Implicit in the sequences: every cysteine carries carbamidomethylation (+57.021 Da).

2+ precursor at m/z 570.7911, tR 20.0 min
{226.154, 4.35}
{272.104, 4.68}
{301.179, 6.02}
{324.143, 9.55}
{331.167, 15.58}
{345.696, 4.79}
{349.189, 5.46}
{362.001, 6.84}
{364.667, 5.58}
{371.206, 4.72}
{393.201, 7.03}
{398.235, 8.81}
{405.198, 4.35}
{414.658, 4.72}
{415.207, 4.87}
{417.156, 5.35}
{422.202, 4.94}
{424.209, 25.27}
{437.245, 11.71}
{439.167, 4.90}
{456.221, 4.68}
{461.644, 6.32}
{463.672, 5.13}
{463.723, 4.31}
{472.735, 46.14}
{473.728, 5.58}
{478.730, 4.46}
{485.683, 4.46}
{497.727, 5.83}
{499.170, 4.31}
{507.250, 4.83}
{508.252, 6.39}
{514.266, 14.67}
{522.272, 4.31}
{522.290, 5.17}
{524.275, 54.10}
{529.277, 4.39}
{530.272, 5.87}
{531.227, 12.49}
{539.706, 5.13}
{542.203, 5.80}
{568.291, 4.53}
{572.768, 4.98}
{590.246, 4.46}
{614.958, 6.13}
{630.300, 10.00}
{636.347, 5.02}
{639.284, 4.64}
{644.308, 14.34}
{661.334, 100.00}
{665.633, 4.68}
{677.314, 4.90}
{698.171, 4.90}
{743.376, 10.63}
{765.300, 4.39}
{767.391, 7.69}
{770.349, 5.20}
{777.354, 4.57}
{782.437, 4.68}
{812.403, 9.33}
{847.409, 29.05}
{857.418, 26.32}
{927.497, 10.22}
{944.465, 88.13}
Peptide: PVPWHSVYR [99%]
Modified residues: none; Theoretical neutral mass: 1139.5876 Da; Mass error: -17.5 ppm; Measured neutral mass: 1139.568 Da; Residues the ladder does not order: V7-R9
Fragment ions:
{226.154, 4.35} [?]
{272.104, 4.68} [?]
{301.179, 6.02} [?]
{324.143, 9.55} [internal WH]
{331.167, 15.58} [y5(2+)]
{345.696, 4.79} [?]
{349.189, 5.46} [?]
{362.001, 6.84} [?]
{364.667, 5.58} [?]
{371.206, 4.72} [?]
{393.201, 7.03} [b7-18(2+)]
{398.235, 8.81} [?]
{405.198, 4.35} [?]
{414.658, 4.72} [?]
{415.207, 4.87} [y6-18(2+)]
{417.156, 5.35} [?]
{422.202, 4.94} [?]
{424.209, 25.27} [y6(2+)]
{437.245, 11.71} [y3]
{439.167, 4.90} [?]
{456.221, 4.68} [?]
{461.644, 6.32} [?]
{463.672, 5.13} [?]
{463.723, 4.31} [?]
{472.735, 46.14} [y7(2+)]
{473.728, 5.58} [?]
{478.730, 4.46} [?]
{485.683, 4.46} [?]
{497.727, 5.83} [?]
{499.170, 4.31} [?]
{507.250, 4.83} [y4-17]
{508.252, 6.39} [?]
{514.266, 14.67} [?]
{522.272, 4.31} [y8(2+)]
{522.290, 5.17} [?]
{524.275, 54.10} [y4]
{529.277, 4.39} [?]
{530.272, 5.87} [?]
{531.227, 12.49} [?]
{539.706, 5.13} [?]
{542.203, 5.80} [?]
{568.291, 4.53} [?]
{572.768, 4.98} [?]
{590.246, 4.46} [?]
{614.958, 6.13} [?]
{630.300, 10.00} [?]
{636.347, 5.02} [?]
{639.284, 4.64} [?]
{644.308, 14.34} [y5-17]
{661.334, 100.00} [y5]
{665.633, 4.68} [?]
{677.314, 4.90} [?]
{698.171, 4.90} [?]
{743.376, 10.63} [?]
{765.300, 4.39} [?]
{767.391, 7.69} [?]
{770.349, 5.20} [internal PWHSVY]
{777.354, 4.57} [?]
{782.437, 4.68} [?]
{812.403, 9.33} [?]
{847.409, 29.05} [y6]
{857.418, 26.32} [?]
{927.497, 10.22} [?]
{944.465, 88.13} [y7]

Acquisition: Sample details: organism: Macaca fascicularis; material: sperm. The sample was digested using trypsin. The instrument used was timsTOF Pro.